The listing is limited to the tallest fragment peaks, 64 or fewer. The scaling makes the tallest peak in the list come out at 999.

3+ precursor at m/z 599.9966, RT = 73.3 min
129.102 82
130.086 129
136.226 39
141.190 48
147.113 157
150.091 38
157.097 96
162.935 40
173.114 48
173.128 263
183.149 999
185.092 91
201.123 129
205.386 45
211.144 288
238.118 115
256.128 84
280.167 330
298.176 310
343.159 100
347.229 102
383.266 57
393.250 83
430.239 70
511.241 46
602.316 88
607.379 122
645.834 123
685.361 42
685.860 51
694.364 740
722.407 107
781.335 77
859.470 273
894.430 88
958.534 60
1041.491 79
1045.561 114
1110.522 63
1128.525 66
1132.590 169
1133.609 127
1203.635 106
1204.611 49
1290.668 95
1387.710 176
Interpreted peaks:
- y_1-H2O, 129.102
- y_1-NH3, 130.086
- y_1, 147.113
- int PS-CO, 157.097
- int IS-CO, 173.128
- a_2, 183.149
- int PS, 185.092
- int IS, 201.123
- b_2, 211.144
- int PSA-H2O, 238.118
- int PSA, 256.128
- b_3-H2O, 280.167
- b_3, 298.176
- int PSAS, 343.159
- y_3, 347.229
- b_4-H2O, 393.250
- y_7++, 430.239
- y_11++, 602.316
- y_5, 607.379
- y_12++, 645.834
- y_13-H2O++, 685.361
- y_13-H2O++ iso1, 685.860
- y_13++, 694.364
- y_6, 722.407
- y_7, 859.470
- y_8, 958.534
- y_9, 1045.561
- y_10, 1132.590
- y_11, 1203.635
- y_12, 1290.668
- y_13, 1387.710
Proposed sequence: PISIPSASSVHDLFSLK, probability 99%
Modified residues: none | Matched intensity: 86% | Cleavages seen: 13 of 16 | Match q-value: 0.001 | Source protein: L-xylulose reductase (ASPBRDRAFT_46084, A0A1L9UB81) | Organism: Aspergillus brasiliensis | Precursor neutral mass: 1796.968 Da | Termini: one end was not made by the enzyme | Stretches of unproven order: P1-I2, L13-F14, S15-L16

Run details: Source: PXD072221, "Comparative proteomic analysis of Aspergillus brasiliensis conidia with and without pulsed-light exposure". The sample derives from Aspergillus brasiliensis CBS 101740. Cleaved with trypsin. These spectra were measured on Q Exactive HF.